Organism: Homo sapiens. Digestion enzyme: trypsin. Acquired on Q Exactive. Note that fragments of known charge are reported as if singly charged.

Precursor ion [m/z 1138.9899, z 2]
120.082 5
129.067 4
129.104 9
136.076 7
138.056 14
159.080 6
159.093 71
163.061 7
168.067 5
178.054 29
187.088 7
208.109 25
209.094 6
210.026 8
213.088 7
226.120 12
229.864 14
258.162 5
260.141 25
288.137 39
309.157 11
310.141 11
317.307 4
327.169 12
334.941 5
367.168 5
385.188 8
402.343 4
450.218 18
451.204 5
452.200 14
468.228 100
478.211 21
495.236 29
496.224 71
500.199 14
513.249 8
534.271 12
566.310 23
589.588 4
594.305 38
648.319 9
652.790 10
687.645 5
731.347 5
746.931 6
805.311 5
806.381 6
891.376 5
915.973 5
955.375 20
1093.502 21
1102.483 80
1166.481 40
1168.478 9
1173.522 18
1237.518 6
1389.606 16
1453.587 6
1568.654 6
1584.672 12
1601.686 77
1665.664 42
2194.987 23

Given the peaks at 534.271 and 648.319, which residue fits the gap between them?
Here the gap is 114.048, a match for asparagine (N) with its residue mass of 114.043.

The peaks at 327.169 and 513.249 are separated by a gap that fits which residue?
gap=186.080; residue=tryptophan (W); residue mass=186.079

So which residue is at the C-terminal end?
K, lysine.

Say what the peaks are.
129.104 = y1-H2O, 159.093 = imm W, 208.109 = b2-H2O, 209.094 = b2-NH3, 226.120 = b2, 309.157 = b3-H2O, 310.141 = b3-NH3, 327.169 = b3, 385.188 = PTW internal, 495.236 = b4-H2O, 496.224 = b4-NH3, 500.199 = PDSEA internal, 513.249 = b4, 534.271 = y4, 594.305 = b5-H2O, 648.319 = y5, 806.381 = b7-H2O, 955.375 = y7, 1093.502 = b10-H2O, 1102.483 = y9-CH4SO, 1166.481 = y9, 1173.522 = y10-CH4SO, 1237.518 = y10, 1453.587 = y12, 1601.686 = y14-CH4SO, 1665.664 = y14

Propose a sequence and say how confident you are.
#1 QPTWVPDSEAPNC[Carbamidomethyl]M[Oxidation]NC[Carbamidomethyl]QVK, 99%

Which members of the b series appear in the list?
b2, b3 and b4.

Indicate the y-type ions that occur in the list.
y4, y5, y7, y9, y10, y12 and y14.

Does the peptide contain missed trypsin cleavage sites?
None.